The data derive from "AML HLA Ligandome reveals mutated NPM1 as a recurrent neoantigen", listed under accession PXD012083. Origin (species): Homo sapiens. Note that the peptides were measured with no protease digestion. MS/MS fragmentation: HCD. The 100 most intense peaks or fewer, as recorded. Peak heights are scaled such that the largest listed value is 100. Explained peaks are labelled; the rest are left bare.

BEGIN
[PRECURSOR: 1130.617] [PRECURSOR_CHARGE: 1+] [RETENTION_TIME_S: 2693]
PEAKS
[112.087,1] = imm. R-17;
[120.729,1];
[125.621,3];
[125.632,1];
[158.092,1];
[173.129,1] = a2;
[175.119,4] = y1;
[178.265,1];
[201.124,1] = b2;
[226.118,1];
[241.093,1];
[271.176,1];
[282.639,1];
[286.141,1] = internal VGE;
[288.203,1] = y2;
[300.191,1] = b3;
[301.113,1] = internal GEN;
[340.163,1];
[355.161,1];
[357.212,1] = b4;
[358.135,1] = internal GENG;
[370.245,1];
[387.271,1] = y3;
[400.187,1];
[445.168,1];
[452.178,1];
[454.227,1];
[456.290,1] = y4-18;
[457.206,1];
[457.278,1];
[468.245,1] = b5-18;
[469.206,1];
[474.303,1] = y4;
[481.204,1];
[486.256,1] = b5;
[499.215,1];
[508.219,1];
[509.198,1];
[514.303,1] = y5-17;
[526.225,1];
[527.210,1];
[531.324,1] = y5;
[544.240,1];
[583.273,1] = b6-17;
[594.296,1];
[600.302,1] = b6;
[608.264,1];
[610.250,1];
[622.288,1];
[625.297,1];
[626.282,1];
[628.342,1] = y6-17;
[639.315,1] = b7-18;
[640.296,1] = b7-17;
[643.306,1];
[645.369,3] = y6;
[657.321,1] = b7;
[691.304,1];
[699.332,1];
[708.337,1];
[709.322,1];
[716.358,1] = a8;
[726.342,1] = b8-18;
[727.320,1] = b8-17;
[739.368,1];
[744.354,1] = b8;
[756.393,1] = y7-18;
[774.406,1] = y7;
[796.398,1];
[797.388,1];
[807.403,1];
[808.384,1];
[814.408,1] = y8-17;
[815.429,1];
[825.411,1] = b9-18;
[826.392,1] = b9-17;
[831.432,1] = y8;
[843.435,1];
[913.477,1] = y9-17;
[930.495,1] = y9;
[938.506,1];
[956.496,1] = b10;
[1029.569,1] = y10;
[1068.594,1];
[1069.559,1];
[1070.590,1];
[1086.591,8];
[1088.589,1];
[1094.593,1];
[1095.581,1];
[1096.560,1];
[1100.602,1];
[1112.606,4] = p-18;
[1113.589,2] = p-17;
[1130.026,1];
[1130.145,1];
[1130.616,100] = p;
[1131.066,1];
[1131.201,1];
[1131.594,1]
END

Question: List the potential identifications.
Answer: TVVGENGSVLR [near certain]

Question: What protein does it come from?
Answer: Inner centromere protein (INCENP, Q9NQS7), residues 112 to 122.

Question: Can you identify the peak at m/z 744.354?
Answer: m/z 744.354 represents b8, namely the first 8 residues (TVVGENGS), charge 1+.